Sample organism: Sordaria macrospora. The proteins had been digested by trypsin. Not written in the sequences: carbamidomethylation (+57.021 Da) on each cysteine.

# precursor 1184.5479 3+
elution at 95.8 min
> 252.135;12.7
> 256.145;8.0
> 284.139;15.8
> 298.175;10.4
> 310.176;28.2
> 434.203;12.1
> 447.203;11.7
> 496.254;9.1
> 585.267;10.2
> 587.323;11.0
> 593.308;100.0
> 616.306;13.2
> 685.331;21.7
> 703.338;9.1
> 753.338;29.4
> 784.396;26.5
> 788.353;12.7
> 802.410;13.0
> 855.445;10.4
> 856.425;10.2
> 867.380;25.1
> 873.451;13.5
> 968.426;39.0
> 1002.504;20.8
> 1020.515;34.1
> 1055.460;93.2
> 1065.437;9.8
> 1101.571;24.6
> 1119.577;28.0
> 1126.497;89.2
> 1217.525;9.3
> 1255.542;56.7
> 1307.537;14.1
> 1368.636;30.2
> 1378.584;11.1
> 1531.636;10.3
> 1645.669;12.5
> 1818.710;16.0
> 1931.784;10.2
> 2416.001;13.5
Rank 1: VGYNPATVAFVPISGFNGDNM[+31.9898]LEASTNCPWYK
Conf.: good, 85%
Mods: dioxidation on M21; Matched intensity: 88%; Bond coverage: 18 of 31; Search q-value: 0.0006; Taxon: Sordaria macrospora
Annotated peaks:
int(PW-CO) 256.145
int(PW) 284.139
int(PIS) 298.175
y2 310.176
b4 434.203
int(PWY) 447.203
y3 496.254
b6-NH3 585.267
y4 593.308
int(PISGFN) 616.306
b7-H2O 685.331
b7 703.338
y5 753.338
b8-H2O 784.396
b8 802.410
b9-H2O 855.445
b9-NH3 856.425
y6 867.380
b9 873.451
y7 968.426
b10-H2O 1002.504
b10 1020.515
y8 1055.460
b11-H2O 1101.571
b11 1119.577
y9 1126.497
y10 1255.542
y11 1368.636
y12 1531.636
y16 1931.784
y21-NH3 2416.001